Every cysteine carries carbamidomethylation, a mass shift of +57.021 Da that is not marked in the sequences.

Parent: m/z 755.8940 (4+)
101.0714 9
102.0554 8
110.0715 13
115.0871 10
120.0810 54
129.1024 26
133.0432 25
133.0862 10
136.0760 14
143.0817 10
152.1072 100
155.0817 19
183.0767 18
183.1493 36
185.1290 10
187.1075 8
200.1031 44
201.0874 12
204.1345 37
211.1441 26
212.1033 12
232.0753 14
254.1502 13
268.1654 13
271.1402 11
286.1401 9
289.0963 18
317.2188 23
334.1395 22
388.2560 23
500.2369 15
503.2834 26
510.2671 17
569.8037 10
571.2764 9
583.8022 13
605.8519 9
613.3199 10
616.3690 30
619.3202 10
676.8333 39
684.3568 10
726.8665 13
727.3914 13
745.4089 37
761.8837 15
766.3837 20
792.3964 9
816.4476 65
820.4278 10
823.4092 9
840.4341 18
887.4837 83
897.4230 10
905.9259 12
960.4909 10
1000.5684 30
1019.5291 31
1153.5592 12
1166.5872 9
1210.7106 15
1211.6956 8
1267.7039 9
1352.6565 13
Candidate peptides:
1) AQASTHGIGK[Crotonyl]FADVACAGPLLAAELDALGK	99%
Modified residues: crotonylation on K10
Monoisotopic mass: 3019.5437 Da
Precursor error: +1.1 ppm
Protein: Phosphoglycerate kinase (pgk, Q8XD03)
Residues: 147-176
Organism: Escherichia coli
Measured neutral mass: 3019.547 Da
Stretches of unproven order: A1-Q2, S4-I8, V14-A15, C16-G18, P19-L20, G29-K30
Interpreted peaks:
mz,ion
101.0714,immonium Q
102.0554,immonium E
110.0715,immonium H
115.0871,internal AA-CO
120.0810,immonium F
129.1024,y1-H2O
133.0432,immonium C(cam)
143.0817,internal AA
155.0817,internal GP
183.0767,b2-NH3
183.1493,internal PL-CO
185.1290,internal LA
187.1075,y2-NH3
200.1031,b2
201.0874,internal AE
204.1345,y2
211.1441,internal PL
232.0753,internal AC
254.1502,internal GK[Crotonyl]
268.1654,internal GPL
271.1402,b3
286.1401,internal ADV
289.0963,internal CAG
317.2188,y3
334.1395,internal FAD
388.2560,y4
503.2834,y5
510.2671,b10(2+)
583.8022,b11(2+)
605.8519,y12(2+)
616.3690,y6
619.3202,b12(2+)
676.8333,b13(2+)
745.4089,y7
761.8837,b15(2+)
766.3837,b8
816.4476,y8
823.4092,b9
887.4837,y9
897.4230,b18-NH3(2+)
905.9259,b18(2+)
1000.5684,y10
1019.5291,b10
1166.5872,b11
1210.7106,y12
1352.6565,b13

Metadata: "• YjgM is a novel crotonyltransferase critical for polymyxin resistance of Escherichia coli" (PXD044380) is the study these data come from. Sample: Escherichia coli. Recorded for this sample: material: whole-cell protein; genotype: wild type; extract: crotonyl-lysine peptide enrichment. Protease used: trypsin. Recorded with HCD fragmentation (instrument: Q Exactive).